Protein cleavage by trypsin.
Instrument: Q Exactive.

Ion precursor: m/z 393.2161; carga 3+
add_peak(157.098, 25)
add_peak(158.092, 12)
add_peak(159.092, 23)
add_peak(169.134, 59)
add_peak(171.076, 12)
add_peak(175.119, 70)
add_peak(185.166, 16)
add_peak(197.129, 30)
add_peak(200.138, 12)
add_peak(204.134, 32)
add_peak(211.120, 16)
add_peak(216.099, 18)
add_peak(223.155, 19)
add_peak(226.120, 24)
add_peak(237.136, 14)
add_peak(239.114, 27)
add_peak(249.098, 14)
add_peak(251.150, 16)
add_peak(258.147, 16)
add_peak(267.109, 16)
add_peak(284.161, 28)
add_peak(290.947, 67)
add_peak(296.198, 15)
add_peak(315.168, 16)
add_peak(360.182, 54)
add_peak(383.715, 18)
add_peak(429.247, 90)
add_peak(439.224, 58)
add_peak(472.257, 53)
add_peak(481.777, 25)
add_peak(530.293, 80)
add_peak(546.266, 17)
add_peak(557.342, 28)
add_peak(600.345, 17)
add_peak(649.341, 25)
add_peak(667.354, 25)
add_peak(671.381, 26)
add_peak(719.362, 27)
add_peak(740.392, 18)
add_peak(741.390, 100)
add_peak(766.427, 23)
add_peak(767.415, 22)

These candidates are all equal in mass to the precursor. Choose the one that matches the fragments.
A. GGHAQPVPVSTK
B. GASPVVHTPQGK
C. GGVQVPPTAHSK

Answer: B (GASPVVHTPQGK).

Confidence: secure, 99%
Assigned peaks: y2 204.134 | y4 429.247 | y5 530.293 | y6 667.354 | y7 766.427 | y7^2 383.715 | y9^2 481.777 | b3 216.099 | y3-17 315.168 | y6-18 649.341 | internal SPV 284.161 | internal PVV 296.198